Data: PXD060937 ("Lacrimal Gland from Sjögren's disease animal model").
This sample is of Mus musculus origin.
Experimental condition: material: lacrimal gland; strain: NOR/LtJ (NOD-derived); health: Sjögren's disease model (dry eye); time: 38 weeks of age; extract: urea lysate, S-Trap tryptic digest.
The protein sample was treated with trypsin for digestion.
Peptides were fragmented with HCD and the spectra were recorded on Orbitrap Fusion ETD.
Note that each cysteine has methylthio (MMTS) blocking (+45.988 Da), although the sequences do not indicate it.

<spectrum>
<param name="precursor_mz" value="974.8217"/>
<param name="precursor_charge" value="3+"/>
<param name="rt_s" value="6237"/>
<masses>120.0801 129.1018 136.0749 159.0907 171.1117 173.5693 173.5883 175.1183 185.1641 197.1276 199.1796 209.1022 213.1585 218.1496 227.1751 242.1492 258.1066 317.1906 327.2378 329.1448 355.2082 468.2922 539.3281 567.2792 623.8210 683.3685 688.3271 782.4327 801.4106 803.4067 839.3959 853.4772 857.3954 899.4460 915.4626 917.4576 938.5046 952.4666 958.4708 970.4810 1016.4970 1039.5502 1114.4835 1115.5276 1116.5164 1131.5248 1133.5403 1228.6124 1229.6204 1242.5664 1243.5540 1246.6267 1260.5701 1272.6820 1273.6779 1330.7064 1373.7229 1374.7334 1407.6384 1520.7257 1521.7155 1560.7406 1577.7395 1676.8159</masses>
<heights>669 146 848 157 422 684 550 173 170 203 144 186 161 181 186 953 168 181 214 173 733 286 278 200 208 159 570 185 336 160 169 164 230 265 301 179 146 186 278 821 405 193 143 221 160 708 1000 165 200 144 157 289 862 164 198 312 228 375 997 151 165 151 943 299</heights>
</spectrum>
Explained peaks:
y2: 218.1496
y3: 355.2082
y4: 468.2922
y5: 539.3281
y6: 688.3271
y7: 801.4106
y8: 915.4626
y9: 1016.4970
y10: 1131.5248
y11: 1260.5701
y12: 1407.6384
y13: 1520.7257
y14: 1577.7395
y15: 1676.8159
b2: 171.1117
b3: 242.1492
b7: 683.3685
b9: 899.4460
b10: 970.4810
b11: 1133.5403
b12: 1246.6267
y1-H2O: 129.1018
y11-H2O: 1242.5664
y11-NH3: 1243.5540
b10-H2O: 952.4666
b11-H2O: 1115.5276
b11-NH3: 1116.5164
b12-H2O: 1228.6124
int. LV-CO: 185.1641
int. HA: 209.1022
int. LV: 213.1585
int. QE: 258.1066
int. QEA: 329.1448
Imm-F: 120.0801
Imm-Y: 136.0749
b12-H2O 13C: 1229.6204
Proposed peptide: IGALQEASEAYLVGLFEDTNLCAIHAK, almost certain
Modifications: only the fixed ones; Monoisotopic mass: 2921.4303 Da; Backbone bonds with an ion: 20 of 26; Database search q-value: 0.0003; Observed mass: 2921.443 Da; Residues whose order the peaks leave open: I1-G2, L4-A7, S8-E9, A26-K27